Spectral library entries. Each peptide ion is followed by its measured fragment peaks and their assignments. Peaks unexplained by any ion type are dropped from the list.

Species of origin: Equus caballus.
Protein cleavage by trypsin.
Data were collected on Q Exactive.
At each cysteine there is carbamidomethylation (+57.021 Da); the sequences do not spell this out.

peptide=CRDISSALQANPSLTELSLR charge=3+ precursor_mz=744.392
peak 101.072 45 (immonium Q)
peak 102.056 19 (immonium E)
peak 157.098 16 (int(PS-CO))
peak 167.082 17 (int(PS-H2O))
peak 175.120 34 (y1)
peak 185.092 17 (int(PS))
peak 185.129 21 (int(AL))
peak 201.124 16 (int(IS))
peak 231.098 17 (int(TE))
peak 242.150 24 (int(LQ))
peak 386.675 35 (b7-H2O²⁺)
peak 488.321 18 (y4)
peak 718.413 36 (y6)
peak 719.315 17 (b6)
peak 762.357 28 (a7)
peak 790.353 100 (b7)
peak 831.493 25 (y7)
peak 903.436 52 (b8)
peak 918.525 24 (y8)
peak 1015.581 97 (y9)
peak 1031.495 16 (b9)
peak 1129.621 24 (y10)
peak 1200.657 15 (y11)
peak 1216.574 22 (b11)
P(correct): 0.99

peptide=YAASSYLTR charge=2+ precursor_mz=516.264
peak 115.087 2 (int(AA-CO))
peak 131.082 2 (int(AS-CO))
peak 136.076 100 (immonium Y)
peak 143.082 1 (int(AA))
peak 158.093 2 (y1-NH3)
peak 159.077 2 (int(AS))
peak 175.119 9 (y1)
peak 187.145 1 (int(LT-CO))
peak 207.113 46 (a2)
peak 215.140 1 (int(LT))
peak 223.108 1 (int(SY-CO))
peak 235.108 22 (b2)
peak 251.103 2 (int(SY))
peak 259.141 4 (y2-NH3)
peak 276.167 2 (y2)
peak 306.146 2 (b3)
peak 320.125 2 (int(SSY-H2O))
peak 338.136 2 (int(SSY))
peak 372.225 3 (y3-NH3)
peak 389.251 4 (y3)
peak 552.316 4 (y4)
peak 639.348 7 (y5)
peak 726.380 17 (y6)
peak 779.407 3 (y7-H2O)
peak 797.417 34 (y7)
peak 868.454 14 (y8)
P(correct): 0.99